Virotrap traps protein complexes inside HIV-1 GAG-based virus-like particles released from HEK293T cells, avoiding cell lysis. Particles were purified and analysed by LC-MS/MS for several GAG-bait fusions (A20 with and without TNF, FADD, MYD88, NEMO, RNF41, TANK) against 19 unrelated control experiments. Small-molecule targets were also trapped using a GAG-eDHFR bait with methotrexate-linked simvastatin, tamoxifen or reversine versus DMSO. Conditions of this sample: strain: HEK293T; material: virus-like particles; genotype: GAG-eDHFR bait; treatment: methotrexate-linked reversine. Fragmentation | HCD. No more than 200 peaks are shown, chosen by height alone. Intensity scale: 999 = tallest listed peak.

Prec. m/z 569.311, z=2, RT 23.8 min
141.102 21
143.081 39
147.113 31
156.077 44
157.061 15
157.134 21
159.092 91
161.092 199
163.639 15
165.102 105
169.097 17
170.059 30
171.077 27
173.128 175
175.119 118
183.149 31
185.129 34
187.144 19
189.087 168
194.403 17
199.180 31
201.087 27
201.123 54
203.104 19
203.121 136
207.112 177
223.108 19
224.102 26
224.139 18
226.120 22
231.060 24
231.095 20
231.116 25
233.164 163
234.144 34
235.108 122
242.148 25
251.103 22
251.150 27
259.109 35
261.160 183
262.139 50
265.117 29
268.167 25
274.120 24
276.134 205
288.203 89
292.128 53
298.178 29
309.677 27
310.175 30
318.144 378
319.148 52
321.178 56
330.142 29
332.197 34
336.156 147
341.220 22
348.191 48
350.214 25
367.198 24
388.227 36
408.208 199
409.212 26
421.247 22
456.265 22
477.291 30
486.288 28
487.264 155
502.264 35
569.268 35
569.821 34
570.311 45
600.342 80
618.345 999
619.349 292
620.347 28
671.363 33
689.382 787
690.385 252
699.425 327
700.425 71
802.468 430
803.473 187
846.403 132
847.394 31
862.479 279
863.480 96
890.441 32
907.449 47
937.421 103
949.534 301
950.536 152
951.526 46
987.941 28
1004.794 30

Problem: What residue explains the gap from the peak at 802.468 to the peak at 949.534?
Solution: Difference 147.066, in line with phenylalanine (F) (residue mass 147.068).

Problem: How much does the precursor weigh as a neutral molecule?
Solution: 1136.607 Da, where the mass equals 2 times (m/z − 1.00728).

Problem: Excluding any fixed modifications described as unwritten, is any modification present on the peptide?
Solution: Nope.

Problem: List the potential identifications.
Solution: TSFLAPISSSK
Reliability: 0.99

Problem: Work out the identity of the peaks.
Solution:
m/z 147.11: y(1)
m/z 234.14: y(2)
m/z 321.18: y(3)
m/z 408.21: y(4)
m/z 618.35: y(6)
m/z 309.68: y(6)++
m/z 689.38: y(7)
m/z 802.47: y(8)
m/z 949.53: y(9)
m/z 189.09: b(2)
m/z 336.16: b(3)
m/z 171.08: b(2)-H2O
m/z 318.14: b(3)-H2O
m/z 502.26: b(5)-H2O
m/z 161.09: a(2)
m/z 141.10: AP-CO internal
m/z 157.13: LA-CO internal
m/z 169.10: AP internal
m/z 173.13: IS-CO internal
m/z 185.13: LA internal
m/z 201.12: IS internal
m/z 207.11: SF-CO internal
m/z 233.16: FL-CO internal
m/z 235.11: SF internal
m/z 261.16: FL internal
m/z 298.18: PIS internal
m/z 332.20: FLA internal
m/z 348.19: SFL internal
m/z 319.15: b(3)-H2O isotope
m/z 409.21: y(4) isotope
m/z 619.35: y(6) isotope
m/z 620.35: y(6) 2nd isotope
m/z 690.39: y(7) isotope
m/z 803.47: y(8) isotope
m/z 950.54: y(9) isotope